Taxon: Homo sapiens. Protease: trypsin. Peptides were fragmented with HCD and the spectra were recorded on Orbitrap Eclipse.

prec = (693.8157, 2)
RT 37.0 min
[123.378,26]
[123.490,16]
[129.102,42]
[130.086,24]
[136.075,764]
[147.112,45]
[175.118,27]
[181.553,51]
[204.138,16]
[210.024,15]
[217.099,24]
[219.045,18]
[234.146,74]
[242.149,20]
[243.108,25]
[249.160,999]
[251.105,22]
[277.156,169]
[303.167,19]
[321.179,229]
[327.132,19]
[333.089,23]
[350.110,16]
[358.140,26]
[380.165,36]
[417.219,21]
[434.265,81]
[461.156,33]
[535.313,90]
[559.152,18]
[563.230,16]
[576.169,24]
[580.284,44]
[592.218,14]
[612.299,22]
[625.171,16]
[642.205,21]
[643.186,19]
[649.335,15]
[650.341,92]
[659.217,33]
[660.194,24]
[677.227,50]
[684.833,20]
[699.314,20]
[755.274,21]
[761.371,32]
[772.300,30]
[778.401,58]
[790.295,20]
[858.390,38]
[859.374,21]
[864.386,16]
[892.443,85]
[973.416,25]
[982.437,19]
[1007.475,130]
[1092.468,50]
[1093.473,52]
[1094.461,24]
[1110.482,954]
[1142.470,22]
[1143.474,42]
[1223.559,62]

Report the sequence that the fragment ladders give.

The precursor's neutral mass is 1385.617 Da, given m/z 693.8157 and charge 2+.

From the C-terminus, the y series, with water plus one proton (19.018) as its origin:
y1 147.112: +128.094 = K
y2 234.146: +87.034 = S
y3 321.179: +87.033 = S
y4 434.265: +113.086 = L/I
y5 535.313: +101.048 = T
y6 650.341: +115.028 = D
y7 778.401: +128.060 = Q
y8 892.443: +114.042 = N
y9 1007.475: +115.032 = D
y10 1110.482: +103.007 = C
y11 1223.559: +113.077 = L/I
How far from the last y ion to MH+? 163.07 = Y

b ladder from the N-terminus, baseline proton = 1.007:
b2 277.156: +276.149 = a gap (could be L/I + Y, in either order)
b3 380.165: +103.009 = C

The matched peptide reads YICDNQDTISSK and has a calculated mass of 1385.613 Da. These steps cannot tell L from I.

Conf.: 0.99
Labelled peaks: {"147.11": "y1", "234.15": "y2", "321.18": "y3", "434.27": "y4", "535.31": "y5", "650.34": "y6", "778.40": "y7", "892.44": "y8", "1007.48": "y9", "1110.48": "y10", "1223.56": "y11", "277.16": "b2", "380.17": "b3", "129.10": "y1-18", "130.09": "y1-17", "303.17": "y3-18", "761.37": "y7-17", "1092.47": "y10-18", "592.22": "b5-17", "249.16": "a2", "219.05": "internal-CD", "333.09": "internal-CDN", "358.14": "internal-DNQ", "136.08": "imm. Y", "1093.47": "y10-18 isotope"}